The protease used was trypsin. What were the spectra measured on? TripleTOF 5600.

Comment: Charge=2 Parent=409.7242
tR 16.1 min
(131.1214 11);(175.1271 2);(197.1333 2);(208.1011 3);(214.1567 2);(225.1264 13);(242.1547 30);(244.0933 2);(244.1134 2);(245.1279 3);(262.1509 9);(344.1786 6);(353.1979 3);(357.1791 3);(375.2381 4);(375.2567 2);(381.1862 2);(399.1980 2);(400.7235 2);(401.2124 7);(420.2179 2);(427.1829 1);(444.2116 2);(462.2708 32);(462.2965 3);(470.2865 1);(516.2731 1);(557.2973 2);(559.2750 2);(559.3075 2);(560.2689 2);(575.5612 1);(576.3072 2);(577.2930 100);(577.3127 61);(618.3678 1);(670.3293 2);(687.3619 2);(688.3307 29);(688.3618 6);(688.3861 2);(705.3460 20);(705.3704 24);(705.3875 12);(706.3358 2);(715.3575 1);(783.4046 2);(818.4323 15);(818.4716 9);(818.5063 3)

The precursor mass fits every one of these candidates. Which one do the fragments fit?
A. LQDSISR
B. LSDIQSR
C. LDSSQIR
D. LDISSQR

Answer: A
Compare the matched b and y ions: 8 for A, 3 for B, 1 for C and 2 for D.

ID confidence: 0.99
Fragment annotation:
m/z 262.1509: y(2)
m/z 375.2381: y(3)
m/z 462.2708: y(4)
m/z 577.2930: y(5)
m/z 242.1547: b(2)
m/z 357.1791: b(3)
m/z 444.2116: b(4)
m/z 557.2973: b(5)
m/z 245.1279: y(2)-NH3
m/z 560.2689: y(5)-NH3
m/z 688.3307: y(6)-NH3
m/z 344.1786: y(6)-H2O^2+
m/z 225.1264: b(2)-NH3
m/z 427.1829: b(4)-NH3
m/z 214.1567: a(2)
m/z 400.7235: precursor-H2O^2+
m/z 401.2124: precursor-NH3^2+
m/z 818.4323: precursor
m/z 244.0933: internal QD